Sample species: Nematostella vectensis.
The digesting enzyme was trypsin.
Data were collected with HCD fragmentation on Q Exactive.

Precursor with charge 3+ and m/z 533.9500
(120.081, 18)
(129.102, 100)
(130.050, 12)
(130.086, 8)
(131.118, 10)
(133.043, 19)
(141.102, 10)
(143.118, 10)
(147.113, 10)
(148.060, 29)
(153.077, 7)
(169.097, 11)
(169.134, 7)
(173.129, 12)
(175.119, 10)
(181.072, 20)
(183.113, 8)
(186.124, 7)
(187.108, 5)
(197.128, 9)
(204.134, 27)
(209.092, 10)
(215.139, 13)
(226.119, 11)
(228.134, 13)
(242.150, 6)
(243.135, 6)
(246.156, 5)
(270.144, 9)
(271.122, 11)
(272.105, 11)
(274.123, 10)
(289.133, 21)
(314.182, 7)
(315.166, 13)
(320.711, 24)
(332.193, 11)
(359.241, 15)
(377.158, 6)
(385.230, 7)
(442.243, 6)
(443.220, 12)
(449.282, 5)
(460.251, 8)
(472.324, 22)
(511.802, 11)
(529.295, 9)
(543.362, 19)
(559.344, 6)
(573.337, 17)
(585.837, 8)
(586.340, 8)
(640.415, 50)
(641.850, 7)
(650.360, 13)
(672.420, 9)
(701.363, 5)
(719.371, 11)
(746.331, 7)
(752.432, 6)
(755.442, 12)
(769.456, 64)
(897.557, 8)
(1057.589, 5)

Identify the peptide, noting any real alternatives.
* STVQTNDVDPAIIAR	98%

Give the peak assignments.
175.12 = y1 | 246.16 = y2 | 359.24 = y3 | 472.32 = y4 | 543.36 = y5 | 640.42 = y6 | 320.71 = y6^2+ | 755.44 = y7 | 746.33 = b7 | 270.14 = b3-H2O
Probable second peptide in the scan: LNKFESLELC[Carbamidomethyl]KPVLQQGK (4+), giving 147.11 = y1 | 204.13 = y2 | 228.13 = b2 | 332.19 = y3 | 460.25 = y4 | 573.34 = y5 | 719.37 = b6 | 769.46 = y7 | 897.56 = y8 | 1057.59 = y9